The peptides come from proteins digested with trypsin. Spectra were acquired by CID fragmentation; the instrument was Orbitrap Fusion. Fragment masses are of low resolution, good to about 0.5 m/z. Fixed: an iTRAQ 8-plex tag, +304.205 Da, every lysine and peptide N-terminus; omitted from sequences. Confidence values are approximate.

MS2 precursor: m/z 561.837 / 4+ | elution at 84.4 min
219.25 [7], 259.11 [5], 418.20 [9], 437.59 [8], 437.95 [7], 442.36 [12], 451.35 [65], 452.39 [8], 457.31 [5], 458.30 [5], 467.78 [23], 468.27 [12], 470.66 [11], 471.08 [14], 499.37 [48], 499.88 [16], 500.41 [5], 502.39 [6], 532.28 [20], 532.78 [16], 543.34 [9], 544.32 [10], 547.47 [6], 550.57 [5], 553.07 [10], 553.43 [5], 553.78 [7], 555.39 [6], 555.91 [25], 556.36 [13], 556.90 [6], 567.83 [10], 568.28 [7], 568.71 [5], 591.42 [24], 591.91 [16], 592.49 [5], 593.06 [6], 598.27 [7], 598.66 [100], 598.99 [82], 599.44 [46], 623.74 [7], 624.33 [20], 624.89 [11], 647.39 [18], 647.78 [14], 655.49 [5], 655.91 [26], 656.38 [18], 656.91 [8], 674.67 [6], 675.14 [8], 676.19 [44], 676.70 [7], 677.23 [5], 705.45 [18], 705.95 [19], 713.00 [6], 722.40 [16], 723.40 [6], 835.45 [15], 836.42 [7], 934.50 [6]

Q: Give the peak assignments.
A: 451.35 is y1 +K; 442.36 is y2 2+ +K; 499.37 is y3 2+ +N; 555.91 is y4 2+ +L; 591.42 is y5 2+ +A; 655.91 is y6 2+ +E; 705.95 is y7 2+ +V; 722.40 is b4; 835.45 is b5 +I; 934.50 is b6 +V; 467.78 is b6 2+; 532.28 is b7 2+ +E; 567.83 is b8 2+ +A; 624.33 is b9 2+ +L; 452.39 is y1 isotope; 723.40 is b4 isotope; 836.42 is b5 isotope

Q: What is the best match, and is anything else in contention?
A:
- TNSDIVEALNKK - 99%

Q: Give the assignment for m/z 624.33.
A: mz=624.33; ion=b9 2+; description=the first 9 residues (TNSDIVEAL), charge 2+

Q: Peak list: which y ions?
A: y1, y2, y3, y4, y5, y6 and y7.

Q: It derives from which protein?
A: Myocyte-specific enhancer factor 2A (Mef2a, Q2MJT0), residues 80 to 91; it is shared, with other genes numbering 1.